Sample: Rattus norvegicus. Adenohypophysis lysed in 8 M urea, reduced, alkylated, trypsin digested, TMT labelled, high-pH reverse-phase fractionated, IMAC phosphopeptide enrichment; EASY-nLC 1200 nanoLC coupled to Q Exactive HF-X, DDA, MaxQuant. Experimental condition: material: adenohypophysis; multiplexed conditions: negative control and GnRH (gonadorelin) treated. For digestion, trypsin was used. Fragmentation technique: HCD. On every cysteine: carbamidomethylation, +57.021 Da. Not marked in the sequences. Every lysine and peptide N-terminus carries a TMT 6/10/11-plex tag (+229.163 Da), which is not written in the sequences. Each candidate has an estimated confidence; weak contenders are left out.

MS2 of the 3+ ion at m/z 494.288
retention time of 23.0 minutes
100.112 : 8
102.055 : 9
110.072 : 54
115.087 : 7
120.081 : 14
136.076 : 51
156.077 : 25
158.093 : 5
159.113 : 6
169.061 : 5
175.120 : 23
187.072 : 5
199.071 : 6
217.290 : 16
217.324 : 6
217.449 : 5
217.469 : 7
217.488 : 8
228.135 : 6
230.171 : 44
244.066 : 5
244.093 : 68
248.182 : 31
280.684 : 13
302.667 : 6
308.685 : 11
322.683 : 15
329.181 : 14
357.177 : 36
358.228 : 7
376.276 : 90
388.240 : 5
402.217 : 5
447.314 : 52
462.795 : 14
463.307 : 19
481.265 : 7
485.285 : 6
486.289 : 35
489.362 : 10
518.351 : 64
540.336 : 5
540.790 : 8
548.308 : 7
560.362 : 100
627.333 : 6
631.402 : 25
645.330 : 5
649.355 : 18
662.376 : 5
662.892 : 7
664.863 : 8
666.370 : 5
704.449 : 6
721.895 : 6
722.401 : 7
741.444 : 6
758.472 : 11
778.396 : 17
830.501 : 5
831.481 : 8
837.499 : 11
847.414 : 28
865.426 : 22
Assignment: REEPPQNLLR (0.85) / something unlisted (0.15)
Modifications: only the fixed ones
Calculated mass: 1479.8361 Da
Bond coverage: 3 of 9
Organism: Rattus norvegicus
Order taken from the database: R1-E3, P4-N7
Marked peaks:
100.112 : 8 [?]
102.055 : 9 [E immonium]
110.072 : 54 [?]
115.087 : 7 [?]
120.081 : 14 [?]
136.076 : 51 [?]
156.077 : 25 [?]
158.093 : 5 [y(1)-NH3]
159.113 : 6 [?]
169.061 : 5 [?]
175.120 : 23 [y(1)]
187.072 : 5 [?]
199.071 : 6 [?]
217.290 : 16 [?]
217.324 : 6 [?]
217.449 : 5 [?]
217.469 : 7 [?]
217.488 : 8 [?]
228.135 : 6 [?]
230.171 : 44 [intact tag]
244.066 : 5 [?]
244.093 : 68 [?]
248.182 : 31 [?]
280.684 : 13 [?]
302.667 : 6 [?]
308.685 : 11 [?]
322.683 : 15 [b(3) 2+]
329.181 : 14 [?]
357.177 : 36 [?]
358.228 : 7 [?]
376.276 : 90 [?]
388.240 : 5 [?]
402.217 : 5 [?]
447.314 : 52 [?]
462.795 : 14 [?]
463.307 : 19 [?]
481.265 : 7 [?]
485.285 : 6 [?]
486.289 : 35 [?]
489.362 : 10 [?]
518.351 : 64 [?]
540.336 : 5 [?]
540.790 : 8 [b(7) 2+]
548.308 : 7 [?]
560.362 : 100 [?]
627.333 : 6 [b(3)-NH3]
631.402 : 25 [?]
645.330 : 5 [?]
649.355 : 18 [?]
662.376 : 5 [?]
662.892 : 7 [?]
664.863 : 8 [?]
666.370 : 5 [?]
704.449 : 6 [?]
721.895 : 6 [?]
722.401 : 7 [?]
741.444 : 6 [?]
758.472 : 11 [?]
778.396 : 17 [?]
830.501 : 5 [?]
831.481 : 8 [?]
837.499 : 11 [y(7)]
847.414 : 28 [?]
865.426 : 22 [?]